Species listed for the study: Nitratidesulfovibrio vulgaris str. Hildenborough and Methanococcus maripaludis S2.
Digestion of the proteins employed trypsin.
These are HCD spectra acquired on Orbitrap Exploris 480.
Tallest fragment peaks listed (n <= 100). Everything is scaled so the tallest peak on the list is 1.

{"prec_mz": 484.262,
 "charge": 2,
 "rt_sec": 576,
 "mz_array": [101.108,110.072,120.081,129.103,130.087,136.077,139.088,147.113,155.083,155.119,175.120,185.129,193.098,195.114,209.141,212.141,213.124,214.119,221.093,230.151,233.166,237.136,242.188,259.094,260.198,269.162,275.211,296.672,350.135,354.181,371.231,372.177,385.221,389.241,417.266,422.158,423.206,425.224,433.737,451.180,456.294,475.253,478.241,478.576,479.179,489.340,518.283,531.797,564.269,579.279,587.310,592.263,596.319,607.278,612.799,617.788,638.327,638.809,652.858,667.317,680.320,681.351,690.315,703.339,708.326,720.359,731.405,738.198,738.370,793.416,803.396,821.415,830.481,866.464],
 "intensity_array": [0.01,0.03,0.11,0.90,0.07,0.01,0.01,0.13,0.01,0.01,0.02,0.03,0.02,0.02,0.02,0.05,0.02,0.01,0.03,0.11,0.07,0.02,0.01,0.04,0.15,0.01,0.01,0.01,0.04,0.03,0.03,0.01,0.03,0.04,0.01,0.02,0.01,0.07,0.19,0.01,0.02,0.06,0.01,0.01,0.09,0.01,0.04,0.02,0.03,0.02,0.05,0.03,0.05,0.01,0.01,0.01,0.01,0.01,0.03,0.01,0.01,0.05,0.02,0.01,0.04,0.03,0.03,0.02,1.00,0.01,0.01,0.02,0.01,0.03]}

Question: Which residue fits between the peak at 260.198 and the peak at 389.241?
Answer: The spacing comes out at 129.043. That corresponds to glutamate (E), residue mass 129.043.

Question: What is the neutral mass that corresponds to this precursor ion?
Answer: Neutral mass: 966.509 Da; formula: (m/z − 1.00728) × 2.

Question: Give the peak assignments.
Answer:
| m/z | ion |
|---|---|
| 101.108 | imm. K |
| 129.103 | y1-H2O |
| 130.087 | y1-NH3 |
| 136.077 | imm. Y |
| 147.113 | y1 |
| 193.098 | internal GY-CO |
| 212.141 | b2-H2O |
| 213.124 | b2-NH3 |
| 221.093 | internal GY |
| 230.151 | b2 |
| 242.188 | y2-H2O |
| 259.094 | internal EE |
| 260.198 | y2 |
| 269.162 | b3-H2O |
| 350.135 | internal GYE |
| 371.231 | y3-H2O |
| 372.177 | internal EEL |
| 389.241 | y3 |
| 422.158 | internal YEE |
| 425.224 | y7-NH3^2 |
| 433.737 | y7^2 |
| 475.253 | prec-H2O^2 |
| 479.179 | internal GYEE |
| 518.283 | y4 |
| 579.279 | b5 |
| 681.351 | y5 |
| 690.315 | b6-H2O |
| 708.326 | b6 |
| 720.359 | y6-H2O |
| 738.370 | y6 |
| 793.416 | a7 |
| 803.396 | b7-H2O |
| 821.415 | b7 |
| 866.464 | y7 |

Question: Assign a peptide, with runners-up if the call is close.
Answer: TKGYEELK - confident, 99%

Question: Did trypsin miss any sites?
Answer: 1 missed: after K2.

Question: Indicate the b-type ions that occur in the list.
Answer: b2, b5, b6 and b7.

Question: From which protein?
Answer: F420-dependent formate dehydrogenase 1 subunit alpha (fdhA1, Q6LXQ1, Methanococcus maripaludis), residues 241 to 248.